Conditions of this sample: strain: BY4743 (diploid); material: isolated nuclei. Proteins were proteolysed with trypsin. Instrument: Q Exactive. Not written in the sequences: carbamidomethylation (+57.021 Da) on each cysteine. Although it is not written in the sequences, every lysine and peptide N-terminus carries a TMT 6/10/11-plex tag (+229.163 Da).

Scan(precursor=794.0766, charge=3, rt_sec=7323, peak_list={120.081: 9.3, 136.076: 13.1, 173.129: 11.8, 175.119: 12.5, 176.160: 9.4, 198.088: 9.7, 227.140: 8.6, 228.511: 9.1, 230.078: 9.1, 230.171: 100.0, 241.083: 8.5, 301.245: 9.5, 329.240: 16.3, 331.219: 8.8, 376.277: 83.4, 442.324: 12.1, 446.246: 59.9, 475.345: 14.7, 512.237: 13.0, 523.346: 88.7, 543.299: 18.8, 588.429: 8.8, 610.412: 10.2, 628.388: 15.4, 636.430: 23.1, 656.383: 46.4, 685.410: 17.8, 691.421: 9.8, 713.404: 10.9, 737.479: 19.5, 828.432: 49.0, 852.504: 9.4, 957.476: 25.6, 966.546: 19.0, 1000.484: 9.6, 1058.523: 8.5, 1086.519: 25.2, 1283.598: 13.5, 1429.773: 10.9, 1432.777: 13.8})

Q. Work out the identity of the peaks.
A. {"immonium F": 120.081, "internal-ND": 230.078, "tag ion": 230.171, "b1": 331.219, "y1": 376.277, "b2": 446.246, "internal-PIGDE": 512.237, "y2": 523.346, "b3": 543.299, "a4": 628.388, "y3": 636.430, "b4": 656.383, "a5": 685.410, "b5": 713.404, "y4": 737.479, "b6": 828.432, "y5": 852.504, "b7": 957.476, "y6": 966.546, "a8": 1058.523, "b8": 1086.519, "b10-18": 1283.598}

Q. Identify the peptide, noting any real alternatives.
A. TDPIGDEEQSINDTIFK
Match probability: 99%
Also possible: -